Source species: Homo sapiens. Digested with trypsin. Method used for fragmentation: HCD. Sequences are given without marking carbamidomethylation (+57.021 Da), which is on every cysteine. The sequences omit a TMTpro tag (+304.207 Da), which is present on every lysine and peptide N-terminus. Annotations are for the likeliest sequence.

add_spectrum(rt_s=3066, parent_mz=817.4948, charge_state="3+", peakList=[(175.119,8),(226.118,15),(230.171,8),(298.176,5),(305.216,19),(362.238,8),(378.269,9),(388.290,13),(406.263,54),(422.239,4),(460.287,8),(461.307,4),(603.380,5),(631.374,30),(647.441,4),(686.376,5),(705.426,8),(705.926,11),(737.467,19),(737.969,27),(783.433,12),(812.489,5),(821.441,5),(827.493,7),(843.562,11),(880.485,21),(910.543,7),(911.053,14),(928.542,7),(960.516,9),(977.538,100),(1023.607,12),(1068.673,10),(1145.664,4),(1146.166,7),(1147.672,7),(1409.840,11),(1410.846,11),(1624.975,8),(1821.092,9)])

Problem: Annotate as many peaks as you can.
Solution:
175.119	y(1) +R
460.287	y(4) +VVS
686.376	y(6) +PE
783.433	y(7) +P
880.485	y(8) +P
977.538	y(9) +P
1409.840	y(10) +K
705.426	y(10)++
812.489	y(12)++ +TI
910.543	y(14)++ +PV
406.263	b(1) +T
631.374	b(3) +PQ
827.493	b(5) +PV
928.542	b(6) +T
737.467	b(8)++ +IK
960.516	y(9)-NH3
1023.607	b(7)-H2O
378.269	a(1)
603.380	a(3)
226.118	internal-PQ
298.176	internal-PVT
422.239	internal-PQPV
647.441	internal-TIK
843.562	internal-PVTIK
305.216	cleaved tag
705.926	y(10)++ isotope
737.969	b(8)++ isotope
1410.846	y(10) isotope

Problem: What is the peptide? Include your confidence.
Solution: {"TPQPVTIKPPPPEVVSR": 0.99}

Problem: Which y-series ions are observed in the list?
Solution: y1, y4, y6, y7, y8, y9, y10, y12 and y14.

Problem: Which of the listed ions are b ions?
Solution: b1, b3, b5, b6 and b8.